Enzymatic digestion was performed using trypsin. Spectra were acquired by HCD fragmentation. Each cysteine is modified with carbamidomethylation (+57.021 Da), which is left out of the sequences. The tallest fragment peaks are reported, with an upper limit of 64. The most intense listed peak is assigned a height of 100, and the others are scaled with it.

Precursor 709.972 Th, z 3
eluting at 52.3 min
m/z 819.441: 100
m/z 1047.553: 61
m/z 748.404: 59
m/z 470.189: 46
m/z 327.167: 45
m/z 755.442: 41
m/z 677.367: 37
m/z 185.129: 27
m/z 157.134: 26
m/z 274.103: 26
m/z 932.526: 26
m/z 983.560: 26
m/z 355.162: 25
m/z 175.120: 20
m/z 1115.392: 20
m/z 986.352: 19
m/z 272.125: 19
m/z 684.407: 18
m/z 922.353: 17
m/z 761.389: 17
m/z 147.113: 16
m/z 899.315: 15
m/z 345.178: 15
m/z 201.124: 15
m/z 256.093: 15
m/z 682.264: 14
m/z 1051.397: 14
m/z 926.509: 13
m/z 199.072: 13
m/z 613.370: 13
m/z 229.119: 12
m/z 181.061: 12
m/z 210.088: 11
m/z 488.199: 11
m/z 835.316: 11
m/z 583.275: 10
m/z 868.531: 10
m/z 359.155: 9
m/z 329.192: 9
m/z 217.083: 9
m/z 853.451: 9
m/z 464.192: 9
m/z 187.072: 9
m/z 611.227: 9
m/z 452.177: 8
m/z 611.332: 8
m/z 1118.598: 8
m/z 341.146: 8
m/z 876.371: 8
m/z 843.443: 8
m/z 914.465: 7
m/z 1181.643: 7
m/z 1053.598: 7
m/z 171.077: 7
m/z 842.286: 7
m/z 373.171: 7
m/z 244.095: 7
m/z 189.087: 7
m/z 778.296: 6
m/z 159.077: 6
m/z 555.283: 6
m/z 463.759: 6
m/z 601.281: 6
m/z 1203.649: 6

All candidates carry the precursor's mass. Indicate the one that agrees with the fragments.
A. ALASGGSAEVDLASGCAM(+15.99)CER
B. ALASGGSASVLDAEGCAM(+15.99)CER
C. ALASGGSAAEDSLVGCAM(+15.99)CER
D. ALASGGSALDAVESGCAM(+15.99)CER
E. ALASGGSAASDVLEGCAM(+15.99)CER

Option D. Matching the b and y ions to the spectrum gives 8 for A, 7 for B, 7 for C, 10 for D and 7 for E.

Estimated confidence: 90%
Identified fragments:
157.13 a2
175.12 y1
185.13 b2
464.19 y3
611.23 y4
682.26 y5
778.30 y6-64
835.32 y7-64
842.29 y6
899.32 y7
914.47 b11
922.35 y8-64
986.35 y8
1051.40 y9-64
1115.39 y9
Looks chimeric with: ESGVDIAAGNM(+15.99)LVK (2+), giving y1 147.11, b2 217.08, b3 274.10, b4 373.17, b5 488.20, b6 601.28, y6 677.37, y7 748.40, y8 819.44, y9 932.53, y10 1047.55